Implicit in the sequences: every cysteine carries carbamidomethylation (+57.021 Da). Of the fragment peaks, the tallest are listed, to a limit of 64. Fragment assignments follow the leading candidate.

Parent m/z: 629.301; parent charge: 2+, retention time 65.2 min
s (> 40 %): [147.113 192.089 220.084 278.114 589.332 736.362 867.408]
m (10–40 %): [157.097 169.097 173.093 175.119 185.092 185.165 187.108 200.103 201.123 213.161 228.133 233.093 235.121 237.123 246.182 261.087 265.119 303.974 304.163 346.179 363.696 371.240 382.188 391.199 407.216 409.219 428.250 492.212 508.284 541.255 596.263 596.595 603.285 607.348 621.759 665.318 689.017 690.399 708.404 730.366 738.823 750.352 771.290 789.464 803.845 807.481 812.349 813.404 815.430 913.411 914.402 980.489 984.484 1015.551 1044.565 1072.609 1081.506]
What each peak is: 147.113 y1 +K; 665.318 y6; 736.362 y7 +A; 867.408 y8 +M; 980.489 y9 +I; 278.114 b2 +YN; 391.199 b3 +I; 261.087 b2-NH3
Peptide call: YNIMAFNAADK
How sure: 0.99
Also possible: none found
Modifications: none; Formula: C56H84N14O17S; Calculated mass: 1256.5860 Da; Explained intensity: 23%; Species: Bos taurus; Neutral mass: 1256.587 Da; Order taken from the database: Y1-N2, F6-D10

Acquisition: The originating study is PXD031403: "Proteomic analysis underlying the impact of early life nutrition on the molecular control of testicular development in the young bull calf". The sample comes from Bos taurus. Recorded for this sample: material: testes parenchyma. The peptides result from digestion with trypsin. Measured on Q Exactive (HCD).